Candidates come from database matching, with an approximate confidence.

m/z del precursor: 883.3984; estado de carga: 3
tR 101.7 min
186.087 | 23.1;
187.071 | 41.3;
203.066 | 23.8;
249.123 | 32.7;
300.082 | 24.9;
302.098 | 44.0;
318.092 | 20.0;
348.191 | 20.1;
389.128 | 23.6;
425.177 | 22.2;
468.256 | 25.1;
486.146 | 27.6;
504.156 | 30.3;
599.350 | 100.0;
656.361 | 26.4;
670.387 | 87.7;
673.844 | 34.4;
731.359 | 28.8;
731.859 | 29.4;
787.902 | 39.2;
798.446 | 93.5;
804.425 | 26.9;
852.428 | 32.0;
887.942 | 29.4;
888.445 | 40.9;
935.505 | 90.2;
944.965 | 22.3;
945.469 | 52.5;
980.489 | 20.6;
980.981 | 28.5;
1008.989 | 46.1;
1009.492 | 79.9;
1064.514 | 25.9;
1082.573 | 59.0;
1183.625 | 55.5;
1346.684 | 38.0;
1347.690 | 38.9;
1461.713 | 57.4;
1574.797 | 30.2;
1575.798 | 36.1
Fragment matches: y5 at 599.350 | y6 +A at 670.387 | y7 +Q at 798.446 | y8 +H at 935.505 | y8++ at 468.256 | y9 +F at 1082.573 | y10 +T at 1183.625 | y11 +Y at 1346.684 | y11++ at 673.844 | y12 +D at 1461.713 | y12++ at 731.359 | y13 +I at 1574.797 | y13++ at 787.902 | y14++ +E at 852.428 | y15++ +A at 887.942 | y16++ +N at 944.965 | y17++ +A at 980.489 | y18++ +G at 1008.989 | b2 +AN[Deamidated] at 187.071 | b3 +D at 302.098 | b4 +S at 389.128 | b5 +D at 504.156 | y19-NH3++ at 1064.514 | b5-H2O at 486.146 | int. QG at 186.087 | int. DS at 203.066 | int. TF at 249.123 | int. N[Deamidated]DS-H2O at 300.082 | int. N[Deamidated]DS at 318.092 | y12++ isotope at 731.859 | y15++ isotope at 888.445 | y18++ isotope at 1009.492 | y11 isotope at 1347.690 | y13 isotope at 1575.798
Interpretation: AN[Deamidated]DSDQGANAEIDYTFHQAPEVVR
Confidence: 95%
Modifications: deamidation on N2; Molecular formula: C112H166N32O43; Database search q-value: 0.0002; Protein: Protocadherin 1 (Pcdh1, F7BJK1); Location: 143-166; Species: Mus musculus

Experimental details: The material is from Mus musculus. Sample details: genotype: wild type. Cleaved with trypsin. Tandem mass spectra were obtained on Q Exactive Plus by means of HCD fragmentation.